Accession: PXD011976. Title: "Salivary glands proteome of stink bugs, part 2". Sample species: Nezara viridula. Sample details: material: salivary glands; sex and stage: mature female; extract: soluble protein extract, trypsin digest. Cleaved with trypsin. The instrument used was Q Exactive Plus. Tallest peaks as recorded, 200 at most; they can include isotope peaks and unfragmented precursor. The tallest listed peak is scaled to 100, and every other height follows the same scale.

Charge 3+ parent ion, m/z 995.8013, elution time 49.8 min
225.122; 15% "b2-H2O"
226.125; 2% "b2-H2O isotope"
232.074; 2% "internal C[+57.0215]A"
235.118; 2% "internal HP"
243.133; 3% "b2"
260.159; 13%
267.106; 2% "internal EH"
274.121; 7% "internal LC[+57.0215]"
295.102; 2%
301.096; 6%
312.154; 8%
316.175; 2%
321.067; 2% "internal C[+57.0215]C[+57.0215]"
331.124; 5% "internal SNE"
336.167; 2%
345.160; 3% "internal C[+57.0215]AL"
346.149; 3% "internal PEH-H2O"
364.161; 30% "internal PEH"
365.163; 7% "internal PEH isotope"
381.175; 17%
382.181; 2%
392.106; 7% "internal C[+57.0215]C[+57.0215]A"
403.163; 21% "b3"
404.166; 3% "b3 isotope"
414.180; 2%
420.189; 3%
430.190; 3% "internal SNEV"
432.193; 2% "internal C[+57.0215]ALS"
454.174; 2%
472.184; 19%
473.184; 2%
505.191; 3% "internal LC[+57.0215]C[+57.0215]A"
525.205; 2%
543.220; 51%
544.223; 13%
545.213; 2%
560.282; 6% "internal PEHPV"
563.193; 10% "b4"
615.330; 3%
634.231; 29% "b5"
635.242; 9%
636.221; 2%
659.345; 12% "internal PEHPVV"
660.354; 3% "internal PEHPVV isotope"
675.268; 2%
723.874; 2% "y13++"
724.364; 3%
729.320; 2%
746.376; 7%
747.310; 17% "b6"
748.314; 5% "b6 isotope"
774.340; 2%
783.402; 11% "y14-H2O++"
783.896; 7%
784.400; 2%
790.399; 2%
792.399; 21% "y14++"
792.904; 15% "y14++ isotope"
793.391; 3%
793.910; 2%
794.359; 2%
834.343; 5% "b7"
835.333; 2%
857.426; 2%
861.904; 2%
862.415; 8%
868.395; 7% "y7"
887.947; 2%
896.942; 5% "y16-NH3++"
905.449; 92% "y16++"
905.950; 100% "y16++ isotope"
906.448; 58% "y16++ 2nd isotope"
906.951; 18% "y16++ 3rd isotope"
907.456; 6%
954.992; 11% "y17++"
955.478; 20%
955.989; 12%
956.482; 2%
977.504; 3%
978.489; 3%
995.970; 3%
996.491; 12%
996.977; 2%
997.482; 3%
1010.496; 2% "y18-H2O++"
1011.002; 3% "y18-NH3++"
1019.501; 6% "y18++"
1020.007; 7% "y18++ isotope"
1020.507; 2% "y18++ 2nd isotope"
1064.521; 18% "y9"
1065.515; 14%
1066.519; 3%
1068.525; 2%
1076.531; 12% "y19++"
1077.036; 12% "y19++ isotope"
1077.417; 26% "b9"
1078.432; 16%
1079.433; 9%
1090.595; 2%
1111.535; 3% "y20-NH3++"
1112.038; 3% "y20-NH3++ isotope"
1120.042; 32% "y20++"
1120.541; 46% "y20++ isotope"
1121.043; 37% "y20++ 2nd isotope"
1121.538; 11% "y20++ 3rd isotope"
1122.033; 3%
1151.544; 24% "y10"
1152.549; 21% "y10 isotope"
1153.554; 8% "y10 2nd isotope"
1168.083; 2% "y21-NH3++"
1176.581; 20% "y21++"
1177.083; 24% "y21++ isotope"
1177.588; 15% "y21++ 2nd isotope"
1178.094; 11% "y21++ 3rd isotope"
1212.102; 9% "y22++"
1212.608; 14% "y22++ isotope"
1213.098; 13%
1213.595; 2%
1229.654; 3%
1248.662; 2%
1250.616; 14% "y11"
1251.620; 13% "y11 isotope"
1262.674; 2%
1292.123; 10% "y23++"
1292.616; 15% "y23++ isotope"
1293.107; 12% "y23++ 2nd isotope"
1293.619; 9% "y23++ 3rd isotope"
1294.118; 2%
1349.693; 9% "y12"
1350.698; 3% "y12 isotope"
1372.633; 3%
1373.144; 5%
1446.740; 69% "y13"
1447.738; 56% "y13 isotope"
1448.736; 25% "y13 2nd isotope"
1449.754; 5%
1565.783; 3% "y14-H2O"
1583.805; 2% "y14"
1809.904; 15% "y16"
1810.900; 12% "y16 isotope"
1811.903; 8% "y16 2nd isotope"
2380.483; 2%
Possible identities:
  [+42.0106]-SLC[+57.0215]C[+57.0215]ALSNEVPEHPVVSPVSGC[+57.0215]IFER	0.99
Mass error: -0.3 ppm
Intensity explained: 76%
Bond coverage: 16 of 25
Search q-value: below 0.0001
Protein: Pre-mRNA-processing factor 19 (NEZAVI_LOCUS12453, A0A9P0MQX8)
Residues: 2-27
Order taken from the database: S1-L2, P11-E12, P18-V19, S20-R26